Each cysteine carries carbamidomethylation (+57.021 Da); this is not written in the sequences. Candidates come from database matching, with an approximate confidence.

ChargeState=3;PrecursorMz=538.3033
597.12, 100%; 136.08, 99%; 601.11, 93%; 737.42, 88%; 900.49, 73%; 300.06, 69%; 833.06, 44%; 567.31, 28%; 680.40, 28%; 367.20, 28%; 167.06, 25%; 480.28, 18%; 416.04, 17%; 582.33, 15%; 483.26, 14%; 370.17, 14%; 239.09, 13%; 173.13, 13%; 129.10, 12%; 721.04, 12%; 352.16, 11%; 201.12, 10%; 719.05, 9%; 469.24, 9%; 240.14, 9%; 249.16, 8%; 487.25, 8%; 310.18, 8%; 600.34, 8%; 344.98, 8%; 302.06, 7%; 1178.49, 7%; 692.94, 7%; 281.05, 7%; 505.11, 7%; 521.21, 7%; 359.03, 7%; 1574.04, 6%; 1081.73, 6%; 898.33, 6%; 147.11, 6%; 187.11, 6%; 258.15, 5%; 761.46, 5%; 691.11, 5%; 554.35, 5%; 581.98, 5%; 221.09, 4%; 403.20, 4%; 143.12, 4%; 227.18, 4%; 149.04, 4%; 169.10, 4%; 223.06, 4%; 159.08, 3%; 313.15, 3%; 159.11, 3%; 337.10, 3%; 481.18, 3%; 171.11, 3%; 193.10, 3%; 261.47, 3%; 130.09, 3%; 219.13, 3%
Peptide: VSAATGIIYGLSLGYK
Confidence in the match: 0.99
Next best: none close
Modifications: none
Molecular formula: C75H121N17O22
Calculated monoisotopic mass: 1611.8872 Da
Error: +0.5 ppm
Cleavages seen: 12 of 15
Ions assigned:
597.12, 100% (?); 136.08, 99% (imm(Y)); 601.11, 93% (?); 737.42, 88% (y7); 900.49, 73% (y8); 300.06, 69% (?); 833.06, 44% (?); 567.31, 28% (y5); 680.40, 28% (y6); 367.20, 28% (y3); 167.06, 25% (?); 480.28, 18% (y4); 416.04, 17% (?); 582.33, 15% (b7-H2O); 483.26, 14% (?); 370.17, 14% (?); 239.09, 13% (?); 173.13, 13% (internal-LS-CO); 129.10, 12% (y1-H2O); 721.04, 12% (?); 352.16, 11% (?); 201.12, 10% (internal-LS); 719.05, 9% (?); 469.24, 9% (b6-H2O); 240.14, 9% (b3-H2O); 249.16, 8% (?); 487.25, 8% (b6); 310.18, 8% (y2); 600.34, 8% (b7); 344.98, 8% (?); 302.06, 7% (?); 1178.49, 7% (?); 692.94, 7% (?); 281.05, 7% (?); 505.11, 7% (?); 521.21, 7% (?); 359.03, 7% (?); 1574.04, 6% (?); 1081.73, 6% (?); 898.33, 6% (?); 147.11, 6% (y1); 187.11, 6% (b2); 258.15, 5% (b3); 761.46, 5% (?); 691.11, 5% (?); 554.35, 5% (?); 581.98, 5% (?); 221.09, 4% (internal-YG); 403.20, 4% (?); 143.12, 4% (internal-GI-CO); 227.18, 4% (internal-II); 149.04, 4% (?); 169.10, 4% (b2-H2O); 223.06, 4% (?); 159.08, 3% (internal-SA); 313.15, 3% (?); 159.11, 3% (a2); 337.10, 3% (?); 481.18, 3% (?); 171.11, 3% (internal-GI); 193.10, 3% (internal-YG-CO); 261.47, 3% (?); 130.09, 3% (y1-NH3); 219.13, 3% (?)

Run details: The sample is from Plasmodium falciparum 3D7. Conditions of this sample: strain: 3D7; material: schizont-stage parasites (saponin-lysed infected erythrocytes); treatment: vehicle (DMSO); time: 11 hours labelling, 34 to 45 hours post-invasion; medium: RPMI 1640 with Albumax II; extract: YnMyr-labelled proteins, neutravidin enriched. The digest was prepared with trypsin. MS used: Q Exactive.